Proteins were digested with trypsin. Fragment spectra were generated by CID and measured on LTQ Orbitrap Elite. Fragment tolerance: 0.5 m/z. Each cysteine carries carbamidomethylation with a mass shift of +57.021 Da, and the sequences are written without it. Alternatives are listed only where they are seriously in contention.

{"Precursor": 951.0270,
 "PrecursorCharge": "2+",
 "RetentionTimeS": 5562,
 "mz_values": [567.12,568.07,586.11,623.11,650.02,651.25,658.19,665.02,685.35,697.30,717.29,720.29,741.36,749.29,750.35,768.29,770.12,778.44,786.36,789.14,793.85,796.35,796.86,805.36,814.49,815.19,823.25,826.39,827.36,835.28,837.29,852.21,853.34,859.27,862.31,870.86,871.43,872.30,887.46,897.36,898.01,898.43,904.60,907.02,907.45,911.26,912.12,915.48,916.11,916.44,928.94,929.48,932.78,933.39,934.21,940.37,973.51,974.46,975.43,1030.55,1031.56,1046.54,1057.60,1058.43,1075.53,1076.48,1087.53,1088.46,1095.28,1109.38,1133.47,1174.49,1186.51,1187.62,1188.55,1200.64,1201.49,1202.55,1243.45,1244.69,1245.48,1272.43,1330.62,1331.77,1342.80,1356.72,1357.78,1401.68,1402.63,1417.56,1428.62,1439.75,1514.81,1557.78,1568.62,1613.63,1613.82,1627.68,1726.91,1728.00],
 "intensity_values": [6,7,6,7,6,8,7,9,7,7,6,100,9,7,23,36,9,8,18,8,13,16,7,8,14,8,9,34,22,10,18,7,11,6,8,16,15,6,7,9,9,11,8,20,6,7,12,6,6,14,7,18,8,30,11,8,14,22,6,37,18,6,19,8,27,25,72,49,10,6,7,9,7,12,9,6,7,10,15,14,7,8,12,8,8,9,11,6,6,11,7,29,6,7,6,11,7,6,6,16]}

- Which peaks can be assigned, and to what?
  b8-H2O (697.30); a9 (786.36); b9-H2O (796.35); b9 or y17^2 (814.49); y8 (826.39); y8 M+1 (827.36); b10-H2O (853.34); b10 (871.43); b10 M+1 (872.30); y9 (973.51); y10 (1030.55); y10 M+1 (1031.56); b12-H2O (1057.60); b12-H2O M+1 (1058.43); b12 (1075.53); y11 (1087.53); y11 M+1 (1088.46); y12 (1186.51); y14 (1330.62); y14 M+1 (1331.77); b15 (1356.72); y15 (1401.68); y15 M+1 (1402.63); y16 (1514.81); b19 (1726.91)

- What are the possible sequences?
  TATIIASGVGGFPAIAEAVR, almost certain

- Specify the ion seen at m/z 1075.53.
  Ion b12 is the peak at m/z 1075.53: the first 12 residues (TATIIASGVGGF), charge 1+.

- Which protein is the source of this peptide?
  3-oxoacyl-[acyl-carrier-protein] synthase 2 (A4A59_19060, A0A154II74, Rhizobium leguminosarum), residues 108 to 127; it is shared, with other genes numbering 10.

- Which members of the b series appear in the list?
  b10, b12, b15 and b19.

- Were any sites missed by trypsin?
  There are none.